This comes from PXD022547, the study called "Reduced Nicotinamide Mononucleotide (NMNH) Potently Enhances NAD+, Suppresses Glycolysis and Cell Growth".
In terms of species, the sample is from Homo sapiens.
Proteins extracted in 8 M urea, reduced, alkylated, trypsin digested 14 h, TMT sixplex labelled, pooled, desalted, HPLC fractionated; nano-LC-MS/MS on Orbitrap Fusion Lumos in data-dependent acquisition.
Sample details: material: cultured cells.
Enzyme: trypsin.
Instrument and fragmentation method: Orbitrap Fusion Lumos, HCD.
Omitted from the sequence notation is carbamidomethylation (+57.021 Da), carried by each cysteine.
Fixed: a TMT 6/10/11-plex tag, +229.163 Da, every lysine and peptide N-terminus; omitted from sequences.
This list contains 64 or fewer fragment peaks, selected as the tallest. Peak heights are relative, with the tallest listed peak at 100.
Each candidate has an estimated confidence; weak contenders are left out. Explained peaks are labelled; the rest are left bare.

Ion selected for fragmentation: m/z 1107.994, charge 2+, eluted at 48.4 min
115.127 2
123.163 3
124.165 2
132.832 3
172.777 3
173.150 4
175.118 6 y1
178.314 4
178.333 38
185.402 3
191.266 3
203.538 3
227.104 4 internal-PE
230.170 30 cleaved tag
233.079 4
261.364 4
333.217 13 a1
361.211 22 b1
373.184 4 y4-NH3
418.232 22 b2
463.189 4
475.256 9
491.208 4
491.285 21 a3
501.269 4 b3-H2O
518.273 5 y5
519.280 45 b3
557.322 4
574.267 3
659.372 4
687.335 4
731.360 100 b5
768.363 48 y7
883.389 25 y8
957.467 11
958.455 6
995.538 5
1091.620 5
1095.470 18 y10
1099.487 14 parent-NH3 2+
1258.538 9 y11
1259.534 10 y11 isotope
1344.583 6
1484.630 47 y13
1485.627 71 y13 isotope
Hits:
* MGTPDPEYPDDYSQGGTR, 99%
Mods: only the fixed ones
Chemical formula: C91[13C]4H140N23[15N]O35S
Calculated monoisotopic mass: 2213.9738 Da
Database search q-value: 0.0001
Observed mass: 2213.973 Da